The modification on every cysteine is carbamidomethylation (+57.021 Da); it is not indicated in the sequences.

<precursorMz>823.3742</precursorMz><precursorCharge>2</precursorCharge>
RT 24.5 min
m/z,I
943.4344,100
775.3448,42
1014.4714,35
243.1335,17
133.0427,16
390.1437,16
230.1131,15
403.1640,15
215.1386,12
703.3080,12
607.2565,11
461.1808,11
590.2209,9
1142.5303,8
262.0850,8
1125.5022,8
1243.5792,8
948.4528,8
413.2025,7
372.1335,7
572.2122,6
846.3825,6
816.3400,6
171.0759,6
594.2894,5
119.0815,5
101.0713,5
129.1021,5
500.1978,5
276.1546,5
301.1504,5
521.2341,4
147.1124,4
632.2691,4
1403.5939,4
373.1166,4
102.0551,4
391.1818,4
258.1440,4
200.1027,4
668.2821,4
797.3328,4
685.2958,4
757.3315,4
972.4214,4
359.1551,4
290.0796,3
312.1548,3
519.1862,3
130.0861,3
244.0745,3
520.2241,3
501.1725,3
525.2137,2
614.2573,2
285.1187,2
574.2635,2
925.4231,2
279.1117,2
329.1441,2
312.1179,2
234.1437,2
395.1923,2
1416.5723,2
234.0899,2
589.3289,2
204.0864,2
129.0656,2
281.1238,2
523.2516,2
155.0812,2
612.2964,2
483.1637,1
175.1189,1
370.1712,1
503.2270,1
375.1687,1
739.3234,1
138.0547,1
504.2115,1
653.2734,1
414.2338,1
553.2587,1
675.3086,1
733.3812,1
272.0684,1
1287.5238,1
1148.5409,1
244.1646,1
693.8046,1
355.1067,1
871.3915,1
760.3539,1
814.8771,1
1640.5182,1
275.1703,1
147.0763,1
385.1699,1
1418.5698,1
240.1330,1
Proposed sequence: IECTQAPAPASEDEK (very strong, 99%)
Modified residues: only the fixed ones
Chemical formula: C67H108N18O28S
Calculated mass: 1644.7301 Da
Share of listed intensity explained: 76%
Source protein: Chromodomain-helicase-DNA-binding protein 4 (CHD4, Q14839)
Residues: 1592-1606
Protein's organism: Homo sapiens
Measured neutral mass: 1644.734 Da
Residues the ladder does not order: I1-E2, P9-A10
Fragment matches: 101.0713 is immonium Q, 102.0551 is immonium E, 129.1021 is y1-H2O+, 130.0861 is y1-NH3+, 133.0427 is immonium C(cam), 147.1124 is y1+, 200.1027 is int. QA, 215.1386 is a2+, 230.1131 is int. TQ, 234.0899 is int. CT-CO, 240.1330 is int. APA, 243.1335 is b2+, 244.0745 is int. CT-H2O, 258.1440 is y2-H2O+, 262.0850 is int. CT, 272.0684 is int. EC-H2O, 276.1546 is y2+, 290.0796 is int. EC, 301.1504 is int. TQA, 372.1335 is int. CTQ-H2O, 375.1687 is a3+, 385.1699 is int. PASE, 390.1437 is int. CTQ, 391.1818 is y3+, 403.1640 is b3+, 461.1808 is int. CTQA, 500.1978 is int. PASED, 504.2115 is b4+, 519.1862 is int. ECTQ, 520.2241 is y4+, 553.2587 is int. PAPASE, 607.2565 is y5+, 614.2573 is b5-H2O+, 632.2691 is b5+, 675.3086 is a6+, 685.2958 is b6-H2O+, 703.3080 is b6+, 757.3315 is y7-H2O+, 775.3448 is y7+, 846.3825 is y8+, 871.3915 is b8+, 925.4231 is y9-H2O+, 943.4344 is y9+, 1014.4714 is y10+, 1125.5022 is y11-NH3+, 1142.5303 is y11+, 1243.5792 is y12+

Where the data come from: The origin of the sample is Homo sapiens. The sample: method: strong cation exchange fractionation; extract: strong cation exchange peptide fraction; fraction: SCX fraction 2. Peptide fragmentation: HCD.